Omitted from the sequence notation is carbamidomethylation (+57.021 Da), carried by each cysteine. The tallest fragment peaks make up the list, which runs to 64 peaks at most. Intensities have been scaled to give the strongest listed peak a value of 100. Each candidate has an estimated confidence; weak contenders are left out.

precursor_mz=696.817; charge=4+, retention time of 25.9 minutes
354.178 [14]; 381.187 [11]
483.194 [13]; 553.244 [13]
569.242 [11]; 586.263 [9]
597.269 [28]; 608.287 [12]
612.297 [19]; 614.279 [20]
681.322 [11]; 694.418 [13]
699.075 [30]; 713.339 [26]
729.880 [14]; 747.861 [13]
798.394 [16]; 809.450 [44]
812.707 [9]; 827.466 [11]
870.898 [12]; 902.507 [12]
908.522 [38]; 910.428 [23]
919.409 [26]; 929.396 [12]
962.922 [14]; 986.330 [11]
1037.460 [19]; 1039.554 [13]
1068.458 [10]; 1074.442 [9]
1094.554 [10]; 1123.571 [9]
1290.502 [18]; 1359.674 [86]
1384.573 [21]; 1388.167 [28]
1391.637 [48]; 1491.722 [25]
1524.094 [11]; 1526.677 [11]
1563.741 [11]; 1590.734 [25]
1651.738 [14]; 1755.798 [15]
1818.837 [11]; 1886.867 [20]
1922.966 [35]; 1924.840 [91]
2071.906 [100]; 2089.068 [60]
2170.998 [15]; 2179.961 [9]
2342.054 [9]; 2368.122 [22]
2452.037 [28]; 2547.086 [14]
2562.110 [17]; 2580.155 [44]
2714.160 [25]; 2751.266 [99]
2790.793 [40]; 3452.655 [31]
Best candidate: WQQGNVFSCSVMHEALHN[Ammonia-loss]HYTQK
Assignment confidence: less likely
Next best: WQQGNVFSCSVMHEALHNHYTQ[Ammonia-loss]K (less likely)
These differ only in where the modification sits.
Neutral mass: 2783.239 Da
Explained peaks (first sequence): b4-NH3+ 483.194; y10++ 612.297; b5+ 614.279; b6+ 713.339; y7+ 910.428; y15++ 919.409; b16-NH3++ 929.396; y16++ 962.922; y9+ 1094.554; y13+ 1590.734; y16+ 1924.840; y17+ 2071.906; y18+ 2170.998; y20+ 2342.054; y22-H2O+ 2580.155

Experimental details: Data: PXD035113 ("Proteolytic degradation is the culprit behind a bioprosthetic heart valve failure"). This sample is of Homo sapiens origin. The proteins were cleaved with trypsin. What were the spectra measured on? maXis.